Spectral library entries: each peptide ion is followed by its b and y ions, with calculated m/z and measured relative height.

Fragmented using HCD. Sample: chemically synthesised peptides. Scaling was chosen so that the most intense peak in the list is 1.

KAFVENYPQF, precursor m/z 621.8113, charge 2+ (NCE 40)
166.09(1.00) [y(1)]
200.14(0.11) [b(2)]
294.14(0.28) [y(2)]
347.21(0.23) [b(3)]
391.20(0.60) [y(3)]
446.28(0.41) [b(4)]
554.26(0.05) [y(4)]
575.32(0.30) [b(5)]
689.36(0.54) [b(6)]
852.43(0.57) [b(7)]

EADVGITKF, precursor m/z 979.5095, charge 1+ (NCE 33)
294.18(0.47) [y(2)]
316.11(0.50) [b(3)]
395.23(0.81) [y(3)]
472.20(1.00) [b(5)]
565.33(0.33) [y(5)]
664.40(0.47) [y(6)]
686.34(0.19) [b(7)]

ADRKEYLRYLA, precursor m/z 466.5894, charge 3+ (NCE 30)
187.07(0.08) [b(2)]
203.14(0.14) [y(2)]
236.14(0.07) [b(4)^2]
300.66(0.61) [b(5)^2]
343.17(0.11) [b(3)]
382.19(0.28) [b(6)^2]
399.73(0.04) [y(6)^2]
438.73(0.06) [b(7)^2]
471.27(0.35) [b(4)]
516.78(1.00) [b(8)^2]
522.30(0.52) [y(4)]
598.31(0.84) [b(9)^2]
600.31(0.33) [b(5)]
606.35(0.21) [y(9)^2]
635.39(0.79) [y(5)]
654.86(0.80) [b(10)^2]
663.86(0.79) [y(10)^2]
763.37(0.05) [b(6)]
798.45(0.59) [y(6)]
927.49(0.10) [y(7)]

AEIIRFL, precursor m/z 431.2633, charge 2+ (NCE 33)
132.10(0.02) [y(1)]
201.09(0.38) [b(2)]
279.17(0.04) [y(2)]
314.17(0.02) [b(3)]
435.27(0.29) [y(3)]
548.36(0.77) [y(4)]
583.36(0.03) [b(5)]
661.44(1.00) [y(5)]
790.48(0.11) [y(6)]

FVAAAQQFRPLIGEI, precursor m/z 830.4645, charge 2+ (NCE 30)
132.10(0.26) [y(1)]
247.14(1.00) [b(2)]
318.18(0.93) [b(3)]
389.22(0.40) [b(4)]
431.25(0.12) [y(4)]
460.26(0.25) [b(5)]
641.39(0.39) [y(6)]
797.49(0.50) [y(7)]
944.56(0.81) [y(8)]
1019.54(0.58) [b(9)]
1072.61(0.51) [y(9)]
1200.67(0.62) [y(10)]
1229.68(0.23) [b(11)]
1271.71(0.93) [y(11)]
1342.76(0.56) [b(12)]
1413.78(0.67) [y(13)]

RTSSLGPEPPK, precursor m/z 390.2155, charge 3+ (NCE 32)
147.11(0.14) [y(1)]
171.11(0.02) [y(3)^2]
244.17(0.33) [y(2)]
258.16(0.02) [b(2)]
284.16(0.15) [y(5)^2]
312.67(0.02) [y(6)^2]
341.22(1.00) [y(3)]
345.19(0.04) [b(3)]
432.22(0.80) [b(4)]
470.26(0.05) [y(4)]
511.77(0.04) [b(10)^2]
545.30(0.10) [b(5)]
567.31(0.07) [y(5)]
602.33(0.23) [b(6)]
624.34(0.17) [y(6)]
737.42(0.01) [y(7)]

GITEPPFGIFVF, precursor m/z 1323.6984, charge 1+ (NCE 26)
498.26(0.02) [b(5)]
742.38(0.11) [b(7)]
799.40(0.09) [b(8)]
826.45(0.05) [y(7)]
912.48(0.30) [b(9)]
923.50(1.00) [y(8)]
1052.55(0.03) [y(9)]
1059.55(0.14) [b(10)]
1153.59(0.02) [y(10)]
1158.62(0.22) [b(11)]

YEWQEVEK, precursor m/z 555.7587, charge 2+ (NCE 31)
147.11(0.10) [y(1)]
276.16(0.10) [y(2)]
293.11(0.40) [b(2)]
375.22(0.13) [y(3)]
409.71(0.05) [y(6)^2]
479.19(0.02) [b(3)]
504.27(0.20) [y(4)]
632.33(0.21) [y(5)]
736.29(0.01) [b(5)]
818.40(1.00) [y(6)]
947.45(0.25) [y(7)]

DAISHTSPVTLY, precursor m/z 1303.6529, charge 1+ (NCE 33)
187.07(0.02) [b(2)]
295.17(0.01) [y(2)]
300.16(0.06) [b(3)]
387.19(0.07) [b(4)]
396.21(0.03) [y(3)]
495.28(0.01) [y(4)]
524.25(0.53) [b(5)]
592.33(0.16) [y(5)]
625.29(1.00) [b(6)]
679.37(0.05) [y(6)]
712.33(0.77) [b(7)]
780.41(0.02) [y(7)]
809.38(0.08) [b(8)]
908.45(0.29) [b(9)]
917.47(0.14) [y(8)]
1004.50(0.10) [y(9)]
1009.49(0.12) [b(10)]
1117.59(0.01) [y(10)]
1122.58(0.14) [b(11)]
1188.63(0.02) [y(11)]

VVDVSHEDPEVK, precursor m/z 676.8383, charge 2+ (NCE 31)
147.11(0.27) [y(1)]
199.14(0.22) [b(2)]
246.18(0.46) [y(2)]
314.17(0.44) [b(3)]
375.22(0.02) [y(3)]
413.24(0.06) [b(4)]
427.21(0.07) [y(7)^2]
470.72(0.11) [y(8)^2]
472.28(1.00) [y(4)]
500.27(0.04) [b(5)]
520.26(0.09) [y(9)^2]
577.77(0.28) [y(10)^2]
587.30(0.07) [y(5)]
627.30(0.15) [y(11)^2]
637.33(0.06) [b(6)]
716.35(0.13) [y(6)]
766.37(0.08) [b(7)]
853.41(0.17) [y(7)]
881.40(0.58) [b(8)]
940.44(0.34) [y(8)]
1039.51(0.07) [y(9)]
1107.50(0.21) [b(10)]
1154.53(0.30) [y(10)]
1206.56(0.08) [b(11)]
1253.60(0.03) [y(11)]

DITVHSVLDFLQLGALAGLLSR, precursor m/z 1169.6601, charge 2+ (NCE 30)
175.12(0.18) [y(1)]
229.12(0.20) [b(2)]
262.15(0.15) [y(2)]
330.17(0.53) [b(3)]
375.24(0.17) [y(3)]
429.23(0.12) [b(4)]
545.34(0.29) [y(5)]
566.29(0.79) [b(5)]
616.38(0.31) [y(6)]
653.33(0.66) [b(6)]
729.46(0.17) [y(7)]
752.39(0.34) [b(7)]
800.50(0.15) [y(8)]
857.52(0.78) [y(9)]
865.48(0.31) [b(8)]
955.55(1.00) [y(18)^2]
970.60(0.58) [y(10)]
980.50(0.51) [b(9)]
1005.08(0.12) [y(19)^2]
1055.60(0.17) [y(20)^2]
1098.66(0.68) [y(11)]
1112.15(0.08) [y(21)^2]
1127.57(0.34) [b(10)]
1211.75(0.46) [y(12)]
1240.66(0.21) [b(11)]
1358.82(0.79) [y(13)]
1368.72(0.21) [b(12)]
1473.84(0.76) [y(14)]
1481.80(0.15) [b(13)]
1538.82(0.04) [b(14)]
1586.93(0.98) [y(15)]
1609.86(0.09) [b(15)]
1685.99(0.46) [y(16)]
1722.94(0.05) [b(16)]
1773.03(0.75) [y(17)]
1910.09(0.31) [y(18)]

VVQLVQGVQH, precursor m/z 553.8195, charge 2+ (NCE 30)
156.08(0.39) [y(1)]
199.14(0.56) [b(2)]
284.14(0.34) [y(2)]
284.65(0.09) [y(5)^2]
327.20(1.00) [b(3)]
440.23(0.79) [y(4)]
440.29(0.35) [b(4)]
454.75(0.27) [y(8)^2]
504.29(0.09) [y(9)^2]
539.36(0.11) [b(5)]
568.28(0.37) [y(5)]
667.35(0.92) [y(6)]
780.44(0.87) [y(7)]
908.49(0.66) [y(8)]

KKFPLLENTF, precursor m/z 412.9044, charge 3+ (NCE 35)
129.10(0.30) [b(2)^2]
166.09(1.00) [y(1)]
251.16(0.03) [b(4)^2]
257.20(0.06) [b(2)]
267.13(0.09) [y(2)]
307.70(0.08) [b(5)^2]
364.25(0.08) [b(6)^2]
404.27(0.12) [b(3)]
428.77(0.08) [b(7)^2]
485.79(0.04) [b(8)^2]
501.32(0.03) [b(4)]
536.31(0.01) [b(9)^2]
614.40(0.08) [b(5)]
727.49(0.05) [b(6)]
856.53(0.04) [b(7)]
970.57(0.02) [b(8)]